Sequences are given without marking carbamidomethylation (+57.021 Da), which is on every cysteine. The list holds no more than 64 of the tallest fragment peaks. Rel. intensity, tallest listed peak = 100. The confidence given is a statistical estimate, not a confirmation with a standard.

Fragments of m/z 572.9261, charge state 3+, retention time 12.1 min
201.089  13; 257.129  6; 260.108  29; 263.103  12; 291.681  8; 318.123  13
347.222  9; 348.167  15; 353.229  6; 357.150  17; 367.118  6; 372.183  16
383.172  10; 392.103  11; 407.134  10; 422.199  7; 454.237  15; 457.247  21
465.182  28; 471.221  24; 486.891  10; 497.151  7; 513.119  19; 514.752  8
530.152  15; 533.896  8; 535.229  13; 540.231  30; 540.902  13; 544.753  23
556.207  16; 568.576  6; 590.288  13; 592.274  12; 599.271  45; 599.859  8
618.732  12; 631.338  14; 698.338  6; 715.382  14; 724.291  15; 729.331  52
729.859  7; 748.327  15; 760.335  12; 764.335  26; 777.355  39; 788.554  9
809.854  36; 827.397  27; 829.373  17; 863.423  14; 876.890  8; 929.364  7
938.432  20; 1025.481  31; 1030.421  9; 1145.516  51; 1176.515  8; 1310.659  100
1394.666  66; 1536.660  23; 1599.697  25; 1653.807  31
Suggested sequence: VCM(+15.99)LGDAQHVDQAEK (85%)
Mods: oxidation on M3 | Molecular formula: C69H113N21O26S2 | Error: -2.5 ppm | Backbone bonds with an ion: 5 of 14 | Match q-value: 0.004 | Protein match: Ribosomal protein (LOC606334, Q5I7L3) | Taxon: Triticum aestivum | Measured neutral mass: 1715.756 Da | Residues whose order the peaks leave open: V1-C2, G5-D6, A7-V10, D11-K15
Annotation: 1310.659 = y12, 729.331 = y13++, 599.271 = y11++, 1025.481 = y9, 260.108 = b2, 1599.697 = y14-H2O, 457.247 = y4-H2O, 590.288 = y5, 407.134 = b3

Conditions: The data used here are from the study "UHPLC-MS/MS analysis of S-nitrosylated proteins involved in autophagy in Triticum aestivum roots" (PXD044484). Sample source (organism): Triticum aestivum. The study examines protein S-nitrosylation in wheat roots during induced autophagy. Roots were incubated in water (control), antimycin A, potassium nitrite or S-nitrosoglutathione, and gel bands reacting with anti-S-nitrosocysteine antibodies were cut and identified by bottom-up proteomics. Conditions of this sample: strain: Kazanskaya Yubileinaya; material: root tips; extract: water-soluble proteins, in-gel trypsin digest of excised gel band. The proteins were cleaved with trypsin. Mass spectrometer used: timsTOF Pro 2.